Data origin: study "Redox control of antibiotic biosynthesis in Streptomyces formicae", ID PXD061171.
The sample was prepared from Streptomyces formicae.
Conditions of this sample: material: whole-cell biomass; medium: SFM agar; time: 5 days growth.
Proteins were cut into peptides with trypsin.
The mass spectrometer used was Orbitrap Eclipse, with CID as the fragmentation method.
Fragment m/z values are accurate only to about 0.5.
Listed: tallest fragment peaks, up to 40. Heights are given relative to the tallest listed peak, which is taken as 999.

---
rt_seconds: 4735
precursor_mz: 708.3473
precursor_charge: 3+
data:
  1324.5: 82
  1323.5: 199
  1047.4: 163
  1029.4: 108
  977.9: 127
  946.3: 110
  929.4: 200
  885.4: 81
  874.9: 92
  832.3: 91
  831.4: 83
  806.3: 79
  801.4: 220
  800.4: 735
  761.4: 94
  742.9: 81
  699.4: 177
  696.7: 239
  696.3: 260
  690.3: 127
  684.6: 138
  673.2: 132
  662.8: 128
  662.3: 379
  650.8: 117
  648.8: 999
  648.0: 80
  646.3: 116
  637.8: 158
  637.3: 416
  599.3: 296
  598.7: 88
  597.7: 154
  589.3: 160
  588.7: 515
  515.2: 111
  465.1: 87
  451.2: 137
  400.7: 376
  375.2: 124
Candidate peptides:
1. (tmtpro)-EFDYSTFEPGDGVSIR - 0.90
Modified residues: a TMTpro tag on the N-terminus | Mass error: +1.0 ppm | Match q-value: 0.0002 | Protein match: Carrier domain-containing protein (KY5_0295c, A0A291Q1B4) | Species: Streptomyces formicae | Neutral mass: 2122.020 Da
Peak assignments: y3 at 375.2, y8^2 at 400.7, y9^2 at 465.1, y11^2 at 589.3, b7^2 at 597.7, y6 at 646.3, b8^2 at 662.3, b3 at 696.3, y8 at 800.4, y8+i at 801.4, a4 at 831.4, b13^2 at 874.9, y9 at 929.4, b6-H2O at 1029.4, b6 at 1047.4, b8 at 1323.5, b8+i at 1324.5